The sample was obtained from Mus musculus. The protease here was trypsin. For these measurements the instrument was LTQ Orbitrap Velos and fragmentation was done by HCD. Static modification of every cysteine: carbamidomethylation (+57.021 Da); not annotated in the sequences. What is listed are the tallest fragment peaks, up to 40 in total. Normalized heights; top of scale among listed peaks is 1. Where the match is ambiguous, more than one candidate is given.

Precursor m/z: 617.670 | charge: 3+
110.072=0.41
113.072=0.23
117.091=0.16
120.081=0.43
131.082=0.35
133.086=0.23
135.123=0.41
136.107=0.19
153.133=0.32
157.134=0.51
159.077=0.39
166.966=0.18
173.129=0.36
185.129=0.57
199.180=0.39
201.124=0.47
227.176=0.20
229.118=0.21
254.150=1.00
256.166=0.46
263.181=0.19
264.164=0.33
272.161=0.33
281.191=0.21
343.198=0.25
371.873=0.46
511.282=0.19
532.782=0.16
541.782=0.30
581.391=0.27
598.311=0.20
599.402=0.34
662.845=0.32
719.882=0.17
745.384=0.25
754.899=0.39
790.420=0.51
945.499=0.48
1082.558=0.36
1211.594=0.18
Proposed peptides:
1. ASLAAILEHSLFSTEQK[+6.0201]	secure, 99%
PTMs: a heavy SILAC label on K17
Elemental formula: C76[13C]6H133N21O27
Cleavages seen: 12 of 16
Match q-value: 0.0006
Protein match: MORC family CW-type zinc finger protein 3 (Morc3, F7BJB9)
Location: 164-180
Organism: Mus musculus
Measured neutral mass: 1849.988 Da
Order taken from the database: A1-S2, A5-I6, S10-L11, T14-E15
Matched peaks: [(254.150, "b3-H2O"), (185.129, "internal LA"), (157.134, "internal LA-CO"), (790.420, "y14^2"), (945.499, "y8"), (201.124, "internal SL"), (256.166, "internal LAA"), (120.081, "imm(F)"), (135.123, "y1-H2O"), (110.072, "imm(H)"), (754.899, "y13^2"), (159.077, "b2"), (199.180, "internal IL-CO"), (1082.558, "y9"), (173.129, "internal SL-CO"), (131.082, "a2"), (272.161, "b3"), (264.164, "y2-NH3"), (153.133, "y1"), (662.845, "y11^2"), (541.782, "y9^2"), (745.384, "y6"), (343.198, "b4"), (281.191, "y2"), (227.176, "internal IL"), (598.311, "y5"), (136.107, "y1-NH3"), (511.282, "y4"), (263.181, "y2-H2O"), (1211.594, "y10"), (532.782, "y9-H2O^2")]